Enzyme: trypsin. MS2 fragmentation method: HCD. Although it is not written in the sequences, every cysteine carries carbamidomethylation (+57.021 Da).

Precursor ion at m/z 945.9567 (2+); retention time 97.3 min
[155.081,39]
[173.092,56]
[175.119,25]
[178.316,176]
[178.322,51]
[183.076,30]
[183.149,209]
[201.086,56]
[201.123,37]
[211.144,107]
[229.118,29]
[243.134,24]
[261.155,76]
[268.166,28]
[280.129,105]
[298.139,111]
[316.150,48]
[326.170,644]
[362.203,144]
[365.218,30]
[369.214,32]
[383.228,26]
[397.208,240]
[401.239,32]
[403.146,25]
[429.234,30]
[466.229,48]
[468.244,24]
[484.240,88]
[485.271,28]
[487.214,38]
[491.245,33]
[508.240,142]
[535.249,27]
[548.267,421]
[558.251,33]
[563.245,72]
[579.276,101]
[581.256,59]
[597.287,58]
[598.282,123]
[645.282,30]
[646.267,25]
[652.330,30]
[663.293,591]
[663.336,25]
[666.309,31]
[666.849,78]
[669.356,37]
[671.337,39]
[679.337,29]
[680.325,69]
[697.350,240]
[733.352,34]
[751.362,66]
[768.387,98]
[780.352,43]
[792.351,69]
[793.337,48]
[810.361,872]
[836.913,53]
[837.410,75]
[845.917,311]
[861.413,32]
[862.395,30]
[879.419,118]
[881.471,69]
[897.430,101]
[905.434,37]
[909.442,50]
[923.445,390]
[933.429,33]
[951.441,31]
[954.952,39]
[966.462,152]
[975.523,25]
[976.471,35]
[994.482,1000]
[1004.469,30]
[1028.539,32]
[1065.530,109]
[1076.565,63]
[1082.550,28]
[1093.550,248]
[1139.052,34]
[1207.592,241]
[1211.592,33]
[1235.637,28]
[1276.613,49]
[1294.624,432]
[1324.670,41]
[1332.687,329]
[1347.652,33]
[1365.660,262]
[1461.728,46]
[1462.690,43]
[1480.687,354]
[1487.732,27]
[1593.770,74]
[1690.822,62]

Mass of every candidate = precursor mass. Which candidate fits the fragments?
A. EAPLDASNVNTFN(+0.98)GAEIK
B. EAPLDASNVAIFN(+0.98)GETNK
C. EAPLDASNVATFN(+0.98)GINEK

Which one? B, EAPLDASNVAIFN(+0.98)GETNK. Matched fragment ions of the b and y series: 13 for A, 20 for B and 14 for C.

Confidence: 0.99
Fragment assignments: 261.155 = y2, 362.203 = y3, 491.245 = y4, 548.267 = y5, 663.293 = y6, 810.361 = y7, 923.445 = y8, 994.482 = y9, 1093.550 = y10, 1207.592 = y11, 1294.624 = y12, 1365.660 = y13, 1480.687 = y14, 1593.770 = y15, 1690.822 = y16, 845.917 = y16²⁺, 201.086 = b2, 298.139 = b3, 597.287 = b6, 897.430 = b9, 645.282 = y6-H2O, 646.267 = y6-NH3, 792.351 = y7-H2O, 793.337 = y7-NH3, 905.434 = y8-H2O, 976.471 = y9-H2O, 1276.613 = y12-H2O, 1347.652 = y13-H2O, 1462.690 = y14-H2O, 836.913 = y16-H2O²⁺, 837.410 = y16-NH3²⁺, 183.076 = b2-H2O, 280.129 = b3-H2O, 508.240 = b5-H2O, 579.276 = b6-H2O, 666.309 = b7-H2O, 780.352 = b8-H2O, 879.419 = b9-H2O, 951.441 = b10-NH3, 1211.592 = b12-NH3, 173.092 = a2, 183.149 = int PL-CO, 201.123 = int LD-CO, 211.144 = int PL, 229.118 = int LD, 326.170 = int PLD, 397.208 = int APLD, 403.146 = int N(+0.98)GET, 484.240 = int PLDAS, 598.282 = int PLDASN